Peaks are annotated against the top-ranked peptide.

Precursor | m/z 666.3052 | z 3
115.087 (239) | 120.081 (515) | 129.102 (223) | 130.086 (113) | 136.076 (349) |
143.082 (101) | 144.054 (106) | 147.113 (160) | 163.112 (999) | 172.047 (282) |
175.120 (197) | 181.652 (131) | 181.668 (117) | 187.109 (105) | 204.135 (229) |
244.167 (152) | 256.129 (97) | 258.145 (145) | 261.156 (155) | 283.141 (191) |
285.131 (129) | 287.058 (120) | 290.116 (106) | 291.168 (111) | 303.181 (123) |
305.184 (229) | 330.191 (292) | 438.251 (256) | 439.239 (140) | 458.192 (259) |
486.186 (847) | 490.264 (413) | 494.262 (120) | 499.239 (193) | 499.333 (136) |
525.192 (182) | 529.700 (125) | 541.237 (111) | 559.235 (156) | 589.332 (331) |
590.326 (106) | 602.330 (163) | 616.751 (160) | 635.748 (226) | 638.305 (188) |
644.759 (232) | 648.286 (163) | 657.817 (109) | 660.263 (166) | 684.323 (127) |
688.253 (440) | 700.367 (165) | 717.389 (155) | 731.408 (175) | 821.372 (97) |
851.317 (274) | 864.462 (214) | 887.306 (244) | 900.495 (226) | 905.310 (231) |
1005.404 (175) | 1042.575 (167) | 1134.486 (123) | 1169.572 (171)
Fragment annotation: [(115.087, "a2"), (120.081, "imm. F"), (129.102, "y1-H2O"), (130.086, "y1-NH3"), (136.076, "imm. Y"), (143.082, "b2"), (147.113, "y1"), (187.109, "y2-NH3"), (204.135, "y2"), (283.141, "internal-PGQ"), (305.184, "y3"), (490.264, "y5"), (525.192, "b6"), (589.332, "y6"), (660.263, "a7"), (688.253, "b7"), (700.367, "y7-NH3"), (717.389, "y7"), (851.317, "b8"), (864.462, "y8")]
Top hit: AAVDSGYYPGQFQVGQTGK plus an aluminium ion in place of three protons (+23.958 Da), site not determined
Certainty: very likely, 90%
Species: Mycobacterium tuberculosis
Precursor neutral mass: 1995.894 Da

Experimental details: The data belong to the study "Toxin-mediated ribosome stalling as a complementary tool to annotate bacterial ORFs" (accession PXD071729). Taxon: Mycobacterium tuberculosis H37Rv. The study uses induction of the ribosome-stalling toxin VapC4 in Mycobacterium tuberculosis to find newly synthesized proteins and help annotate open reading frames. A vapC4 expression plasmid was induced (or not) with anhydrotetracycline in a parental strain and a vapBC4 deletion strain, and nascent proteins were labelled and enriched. The enzyme used for digestion was trypsin. The peptides were measured on Orbitrap Eclipse.